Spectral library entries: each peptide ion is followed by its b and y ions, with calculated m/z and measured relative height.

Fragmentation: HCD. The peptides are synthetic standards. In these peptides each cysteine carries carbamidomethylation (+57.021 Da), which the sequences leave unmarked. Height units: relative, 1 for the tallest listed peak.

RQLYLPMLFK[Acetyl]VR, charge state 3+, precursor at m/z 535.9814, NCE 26
{274.187, 0.04} "y2+"
{296.184, 0.05} "y4++"
{352.726, 0.04} "y5++"
{386.229, 0.07} "b6++"
{398.251, 0.07} "b3+"
{444.293, 0.19} "y3+"
{466.773, 0.68} "y7++"
{561.314, 0.33} "b4+"
{591.361, 0.59} "y4+"
{674.398, 1.00} "b5+"
{704.445, 0.48} "y5+"
{835.486, 0.18} "y6+"
{902.492, 0.37} "b7+"
{932.539, 0.37} "y7+"
{1015.576, 0.05} "b8+"

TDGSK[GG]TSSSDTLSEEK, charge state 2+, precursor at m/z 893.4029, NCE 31
{147.113, 0.09} "y1+"
{217.082, 0.11} "b2+"
{274.103, 0.08} "b3+"
{276.155, 0.18} "y2+"
{361.135, 0.06} "b4+"
{405.198, 0.12} "y3+"
{492.230, 0.45} "y4+"
{603.273, 0.17} "b5+"
{605.314, 0.11} "y5+"
{704.321, 0.21} "b6+"
{706.362, 0.18} "y6+"
{713.339, 0.23} "y12++"
{756.855, 0.15} "y13++"
{785.366, 0.36} "y14++"
{791.353, 0.06} "b7+"
{821.389, 0.11} "y7+"
{842.879, 0.07} "y15++"
{878.385, 0.04} "b8+"
{908.421, 0.23} "y8+"
{965.417, 0.02} "b9+"
{995.453, 0.37} "y9+"
{1080.444, 0.04} "b10+"
{1082.485, 0.81} "y10+"
{1183.532, 1.00} "y11+"
{1294.576, 0.06} "b12+"
{1425.670, 0.07} "y12+"
{1510.650, 0.03} "b14+"

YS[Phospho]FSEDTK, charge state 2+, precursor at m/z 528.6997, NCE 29
{147.113, 0.24} "y1+"
{248.160, 1.00} "y2+"
{331.069, 0.14} "b2+"
{363.187, 0.18} "y3+"
{363.669, 0.02} "y6++"
{492.230, 0.12} "y4+"
{579.262, 0.61} "y5+"
{726.330, 0.43} "y6+"
{893.329, 0.15} "y7+"

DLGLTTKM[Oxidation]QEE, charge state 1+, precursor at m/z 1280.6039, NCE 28
{229.118, 0.06} "b2+"
{277.103, 0.02} "y2+"
{286.140, 0.39} "b3+"
{399.224, 0.36} "b4+"
{500.271, 0.65} "b5+"
{552.197, 0.27} "y4+"
{601.319, 0.48} "b6+"
{680.292, 1.00} "y5+"
{729.414, 0.61} "b7+"
{781.340, 0.85} "y6+"
{876.450, 0.92} "b8+"
{882.387, 0.76} "y7+"
{995.471, 0.16} "y8+"
{1004.508, 0.66} "b9+"
{1052.493, 0.60} "y9+"
{1133.551, 0.96} "b10+"
{1165.577, 0.41} "y10+"

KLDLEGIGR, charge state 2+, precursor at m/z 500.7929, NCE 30
{175.119, 0.05} "y1+"
{232.140, 0.03} "y2+"
{242.186, 0.08} "b2+"
{345.224, 0.02} "y3+"
{357.213, 0.10} "b3+"
{402.246, 0.27} "y4+"
{436.745, 0.01} "y8++"
{470.297, 0.03} "b4+"
{531.289, 0.25} "y5+"
{599.340, 0.03} "b5+"
{644.373, 0.38} "y6+"
{656.361, 0.02} "b6+"
{759.400, 1.00} "y7+"
{769.445, 0.02} "b7+"
{872.484, 0.71} "y8+"

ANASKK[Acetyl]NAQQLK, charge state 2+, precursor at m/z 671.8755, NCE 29
{147.113, 0.38} "y1+"
{186.087, 0.63} "b2+"
{257.124, 0.36} "b3+"
{260.197, 0.41} "y2+"
{344.156, 0.21} "b4+"
{388.255, 0.25} "y3+"
{414.222, 0.05} "b8++"
{472.251, 0.08} "b5+"
{478.251, 0.16} "b9++"
{500.301, 0.28} "y8++"
{516.314, 0.16} "y4+"
{542.281, 0.32} "b10++"
{543.817, 0.63} "y9++"
{579.336, 0.81} "y10++"
{587.351, 0.24} "y5+"
{598.823, 0.13} "b11++"
{636.357, 0.41} "y11++"
{642.357, 0.34} "b6+"
{701.394, 0.60} "y6+"
{756.400, 0.09} "b7+"
{827.437, 0.21} "b8+"
{871.500, 1.00} "y7+"
{955.496, 0.22} "b9+"
{999.595, 0.35} "y8+"
{1083.554, 0.18} "b10+"
{1086.627, 0.41} "y9+"
{1157.664, 0.21} "y10+"
{1196.638, 0.12} "b11+"

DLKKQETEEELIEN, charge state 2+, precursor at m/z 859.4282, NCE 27
{133.061, 0.03} "y1+"
{229.118, 0.06} "b2+"
{262.103, 0.11} "y2+"
{357.213, 0.03} "b3+"
{375.187, 0.08} "y3+"
{485.308, 0.02} "b4+"
{488.271, 0.05} "y4+"
{551.275, 0.06} "b9++"
{613.367, 0.06} "b5+"
{615.796, 0.50} "b10++"
{672.338, 1.00} "b11++"
{728.880, 0.50} "b12++"
{742.409, 0.11} "b6+"
{793.401, 0.37} "b13++"
{801.915, 0.05} "y13++"
{843.457, 0.06} "b7+"
{972.500, 0.08} "b8+"
{1101.542, 0.06} "b9+"
{1230.585, 0.11} "b10+"
{1343.669, 0.16} "b11+"
{1456.753, 0.05} "b12+"

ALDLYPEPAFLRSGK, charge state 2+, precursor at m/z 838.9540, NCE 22
{147.113, 0.01} "y1+"
{185.128, 0.02} "b2+"
{300.155, 0.14} "b3+"
{413.239, 0.24} "b4+"
{447.267, 0.02} "y4+"
{551.306, 0.17} "y10++"
{560.352, 0.01} "y5+"
{576.303, 0.30} "b5+"
{632.838, 0.14} "y11++"
{673.356, 0.01} "b6+"
{689.380, 0.12} "y12++"
{707.420, 0.01} "y6+"
{746.893, 0.10} "y13++"
{802.398, 0.04} "b7+"
{875.510, 0.14} "y8+"
{1004.552, 0.02} "y9+"
{1101.605, 1.00} "y10+"
{1264.668, 0.11} "y11+"